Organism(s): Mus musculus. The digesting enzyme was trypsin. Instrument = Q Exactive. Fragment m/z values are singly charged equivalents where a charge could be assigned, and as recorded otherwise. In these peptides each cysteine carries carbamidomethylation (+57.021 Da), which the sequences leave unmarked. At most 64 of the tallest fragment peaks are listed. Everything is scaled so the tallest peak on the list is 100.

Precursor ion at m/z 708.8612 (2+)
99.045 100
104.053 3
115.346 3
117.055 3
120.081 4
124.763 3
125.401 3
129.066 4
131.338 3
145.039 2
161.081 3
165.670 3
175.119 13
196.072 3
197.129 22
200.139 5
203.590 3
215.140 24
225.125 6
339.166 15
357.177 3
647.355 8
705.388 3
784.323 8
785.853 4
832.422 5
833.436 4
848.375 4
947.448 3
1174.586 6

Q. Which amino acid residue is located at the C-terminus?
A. The residue is arginine (R).

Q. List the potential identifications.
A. EINLDNAVEMIR
Chance of being right: 99%
Not ruled out: none

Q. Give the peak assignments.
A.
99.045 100 ?
104.053 3 M immonium
115.346 3 ?
117.055 3 ?
120.081 4 ?
124.763 3 ?
125.401 3 ?
129.066 4 ?
131.338 3 ?
145.039 2 ?
161.081 3 ?
165.670 3 ?
175.119 13 y1
196.072 3 ?
197.129 22 ?
200.139 5 ?
203.590 3 ?
215.140 24 a2
225.125 6 b2-H2O
339.166 15 b3-H2O
357.177 3 b3
647.355 8 y5
705.388 3 ?
784.323 8 ?
785.853 4 ?
832.422 5 y7
833.436 4 ?
848.375 4 ?
947.448 3 y8
1174.586 6 y10

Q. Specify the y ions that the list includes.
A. y1, y5, y7, y8 and y10.

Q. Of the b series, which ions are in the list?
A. b3.

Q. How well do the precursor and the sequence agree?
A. Error 0.0 ppm vs. calculated m/z 708.8612.

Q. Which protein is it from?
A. NAD(P) transhydrogenase, mitochondrial (Nnt, Q61941), residues 911 to 922.